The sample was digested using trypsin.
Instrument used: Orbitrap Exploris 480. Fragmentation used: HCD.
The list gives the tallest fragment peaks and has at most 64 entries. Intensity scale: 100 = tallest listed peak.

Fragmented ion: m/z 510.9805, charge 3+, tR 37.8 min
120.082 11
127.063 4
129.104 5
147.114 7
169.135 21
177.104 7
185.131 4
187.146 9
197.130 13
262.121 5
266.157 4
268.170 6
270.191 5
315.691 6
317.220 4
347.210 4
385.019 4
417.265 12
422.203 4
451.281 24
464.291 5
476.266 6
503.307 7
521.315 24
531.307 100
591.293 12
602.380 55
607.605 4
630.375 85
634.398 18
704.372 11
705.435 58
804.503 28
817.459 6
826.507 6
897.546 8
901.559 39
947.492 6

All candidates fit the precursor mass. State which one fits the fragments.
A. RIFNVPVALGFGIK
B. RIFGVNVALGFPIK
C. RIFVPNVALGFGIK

A; RIFNVPVALGFGIK. b and y ions matched: 17 for A, 3 for B and 11 for C.

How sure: 0.99
Peak labels: 531.307 [b4]; 630.375 [b5]; 705.435 [y7]; 602.380 [a5]; 901.559 [y9]; 804.503 [y8]; 521.315 [y5]; 451.281 [y9++]; 169.135 [int VP-CO]; 634.398 [y6]; 197.130 [int VP]; 417.265 [b3]; 120.082 [imm F]; 897.546 [b8]; 147.114 [y1]; 315.691 [b5++]; 268.170 [int PVA]; 826.507 [b7]; 262.121 [int FN]; 270.191 [b2]; 464.291 [y4]; 129.104 [y1-H2O]; 185.131 [int AL]; 317.220 [y3]; 266.157 [b4++]